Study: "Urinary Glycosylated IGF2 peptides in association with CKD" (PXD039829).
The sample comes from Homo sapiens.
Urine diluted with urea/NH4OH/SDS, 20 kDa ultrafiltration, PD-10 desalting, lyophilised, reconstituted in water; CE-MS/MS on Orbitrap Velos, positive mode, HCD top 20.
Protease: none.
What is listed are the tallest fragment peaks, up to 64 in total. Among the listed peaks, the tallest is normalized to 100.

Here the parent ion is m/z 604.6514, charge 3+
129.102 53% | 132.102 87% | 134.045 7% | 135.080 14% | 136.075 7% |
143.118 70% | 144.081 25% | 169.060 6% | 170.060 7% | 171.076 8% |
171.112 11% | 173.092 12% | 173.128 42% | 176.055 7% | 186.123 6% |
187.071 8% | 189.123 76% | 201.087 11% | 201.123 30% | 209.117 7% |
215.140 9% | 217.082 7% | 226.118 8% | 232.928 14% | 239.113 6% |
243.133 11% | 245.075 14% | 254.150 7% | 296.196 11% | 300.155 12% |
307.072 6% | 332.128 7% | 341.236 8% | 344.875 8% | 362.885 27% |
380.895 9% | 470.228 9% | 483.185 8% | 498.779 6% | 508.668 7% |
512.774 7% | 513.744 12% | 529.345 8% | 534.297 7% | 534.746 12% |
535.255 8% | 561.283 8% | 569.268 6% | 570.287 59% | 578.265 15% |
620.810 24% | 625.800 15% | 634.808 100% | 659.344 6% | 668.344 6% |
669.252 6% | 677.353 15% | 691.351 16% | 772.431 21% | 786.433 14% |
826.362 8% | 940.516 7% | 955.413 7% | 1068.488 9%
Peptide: LSLGTKADTHDEILEGL, 99%
Modifications: none
Calculated mass: 1810.9313 Da
Error: +0.6 ppm
Matched intensity: 51%
Backbone bonds with an ion: 8 of 16
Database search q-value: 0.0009
Order not fixed by the main ion series: L1-S2, L3-D8, T9-H10, L14-E15
What each peak is: y1 = 132.102 | y2 = 189.123 | b2 = 201.123 | b8 = 786.433 | b10++ = 512.774 | b11++ = 570.287 | b12++ = 634.808 | b13++ = 691.351 | y2-H2O = 171.112 | y3-H2O = 300.155 | b3-H2O = 296.196 | b11-H2O++ = 561.283 | b12-H2O++ = 625.800 | a2 = 173.128 | internal AD = 187.071 | internal EI-CO = 215.140 | internal DT = 217.082 | internal TH = 239.113 | internal EI = 243.133 | internal DE = 245.075 | internal THDE = 483.185